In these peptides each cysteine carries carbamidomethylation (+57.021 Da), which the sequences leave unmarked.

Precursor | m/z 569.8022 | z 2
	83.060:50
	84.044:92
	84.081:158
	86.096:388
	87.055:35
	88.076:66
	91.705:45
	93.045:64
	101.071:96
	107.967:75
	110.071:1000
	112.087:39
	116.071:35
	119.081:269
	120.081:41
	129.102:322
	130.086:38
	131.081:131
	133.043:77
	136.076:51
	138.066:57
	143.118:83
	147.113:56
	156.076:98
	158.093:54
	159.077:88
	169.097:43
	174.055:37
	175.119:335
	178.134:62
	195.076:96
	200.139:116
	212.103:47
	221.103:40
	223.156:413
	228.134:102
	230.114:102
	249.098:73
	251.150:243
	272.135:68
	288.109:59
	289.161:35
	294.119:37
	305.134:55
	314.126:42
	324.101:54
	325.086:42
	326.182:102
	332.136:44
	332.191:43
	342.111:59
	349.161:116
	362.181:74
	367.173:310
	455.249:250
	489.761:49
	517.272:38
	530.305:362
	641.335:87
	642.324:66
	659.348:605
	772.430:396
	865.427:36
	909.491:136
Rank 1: TQHIEGAINR (confidence 99%)
Modified residues: none
Elemental formula: C47H79N17O16
Share of listed intensity explained: 66%
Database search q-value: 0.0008
Measured neutral mass: 1137.590 Da
Peptide ends: one end was not made by the enzyme
Order not shown by the fragments: T1-Q2, G6-I8
Assignments: immonium H (110.071), y6 (659.348), int. HI-CO (223.156), y7 (772.430), immonium L/I (86.096), y5 (530.305), y1 (175.119), b3 (367.173), y8²⁺ (455.249), int. HI (251.150), y8 (909.491), int. IN-CO (200.139), b3-H2O (349.161), b2 (230.114), int. IN (228.134), immonium Q (101.071), immonium E-H2O (84.044), y6-H2O (641.335), y2-NH3 (272.135), y6-NH3 (642.324), y1-NH3 (158.093), b2-H2O (212.103), immonium R-NH3 (112.087), immonium N (87.055), y2 (289.161)

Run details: The protein sample was treated with trypsin for digestion. Frag. method: HCD.